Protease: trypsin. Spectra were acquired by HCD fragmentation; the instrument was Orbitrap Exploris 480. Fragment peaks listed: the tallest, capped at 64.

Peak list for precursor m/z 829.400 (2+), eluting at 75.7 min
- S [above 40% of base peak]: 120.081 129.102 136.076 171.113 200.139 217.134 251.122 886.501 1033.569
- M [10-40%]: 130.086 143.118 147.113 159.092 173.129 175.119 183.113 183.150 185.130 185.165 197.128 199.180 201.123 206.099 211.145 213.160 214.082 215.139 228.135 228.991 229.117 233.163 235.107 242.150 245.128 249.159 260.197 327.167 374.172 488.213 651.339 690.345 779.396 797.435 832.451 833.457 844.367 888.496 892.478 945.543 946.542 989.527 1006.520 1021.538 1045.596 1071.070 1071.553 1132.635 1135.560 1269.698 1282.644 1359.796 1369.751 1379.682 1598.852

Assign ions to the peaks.
y1+ at 147.113, y2+ at 260.197, y5+ at 651.339, y6+ at 779.396, y7+ at 892.478, y8+ at 1006.520, y9+ at 1135.560, y10+ at 1282.644, y11+ at 1379.682, y11++ at 690.345, y1-H2O+ at 129.102, y1-NH3+ at 130.086, a2+ at 251.122, int(PFE) at 374.172, int(PFEN) at 488.213, F immonium at 120.081

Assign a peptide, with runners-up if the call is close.
1. MFPFENLQDFEIK [very strong, 99%]

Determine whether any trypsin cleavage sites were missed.
Zero.

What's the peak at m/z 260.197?
The peak at m/z 260.197 is assigned to y2+, which represents the last 2 residues (IK), charge 1+.